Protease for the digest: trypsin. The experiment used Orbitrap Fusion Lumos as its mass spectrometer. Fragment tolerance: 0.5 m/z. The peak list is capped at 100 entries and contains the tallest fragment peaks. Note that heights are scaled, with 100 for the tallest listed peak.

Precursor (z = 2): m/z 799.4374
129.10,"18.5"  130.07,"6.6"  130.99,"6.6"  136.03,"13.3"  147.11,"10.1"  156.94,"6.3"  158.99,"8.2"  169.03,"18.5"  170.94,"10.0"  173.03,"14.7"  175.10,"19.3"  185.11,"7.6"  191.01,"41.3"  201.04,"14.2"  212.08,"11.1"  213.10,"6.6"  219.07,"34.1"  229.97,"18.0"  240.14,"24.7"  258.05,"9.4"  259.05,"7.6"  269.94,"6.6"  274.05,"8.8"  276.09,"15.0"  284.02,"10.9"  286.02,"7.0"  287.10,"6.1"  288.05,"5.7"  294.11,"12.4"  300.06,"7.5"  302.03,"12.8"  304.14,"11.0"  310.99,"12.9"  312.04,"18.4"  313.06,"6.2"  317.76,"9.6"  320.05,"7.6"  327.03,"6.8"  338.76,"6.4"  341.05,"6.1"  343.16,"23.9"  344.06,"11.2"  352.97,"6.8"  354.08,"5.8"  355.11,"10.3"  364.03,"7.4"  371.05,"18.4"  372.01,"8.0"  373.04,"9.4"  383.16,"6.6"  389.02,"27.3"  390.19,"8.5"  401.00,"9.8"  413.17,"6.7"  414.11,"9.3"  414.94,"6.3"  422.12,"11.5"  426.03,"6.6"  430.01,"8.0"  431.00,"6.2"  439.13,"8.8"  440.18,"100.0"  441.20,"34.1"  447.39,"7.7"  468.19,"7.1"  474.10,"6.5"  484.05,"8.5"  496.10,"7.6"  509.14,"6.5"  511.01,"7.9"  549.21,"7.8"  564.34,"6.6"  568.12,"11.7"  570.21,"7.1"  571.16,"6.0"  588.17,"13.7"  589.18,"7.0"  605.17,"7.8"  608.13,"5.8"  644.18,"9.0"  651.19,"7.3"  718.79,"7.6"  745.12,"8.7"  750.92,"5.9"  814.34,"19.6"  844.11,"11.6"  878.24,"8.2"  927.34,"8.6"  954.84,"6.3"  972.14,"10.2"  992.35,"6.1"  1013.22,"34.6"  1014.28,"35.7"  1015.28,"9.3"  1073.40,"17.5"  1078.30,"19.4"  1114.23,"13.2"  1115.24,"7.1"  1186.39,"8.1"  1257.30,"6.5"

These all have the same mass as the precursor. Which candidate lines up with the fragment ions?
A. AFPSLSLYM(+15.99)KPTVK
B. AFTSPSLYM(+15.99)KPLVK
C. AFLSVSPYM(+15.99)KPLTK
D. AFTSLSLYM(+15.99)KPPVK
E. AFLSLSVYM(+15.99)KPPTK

D, that is, AFTSLSLYM(+15.99)KPPVK. Match counts for b and y ions: 2 for A, 5 for B, 4 for C, 9 for D and 5 for E.

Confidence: secure
Identified fragments: 147.11 is y1, 343.16 is y3, 440.18 is y4, 568.12 is y5, 878.24 is y7, 1078.30 is y9, 219.07 is b2, 320.05 is b3, 129.10 is y1-H2O, 422.12 is y4-H2O, 201.04 is b2-H2O, 302.03 is b3-H2O, 389.02 is b4-H2O, 191.01 is a2, 136.03 is imm(Y), 390.19 is b4-H2O M+1, 441.20 is y4 M+1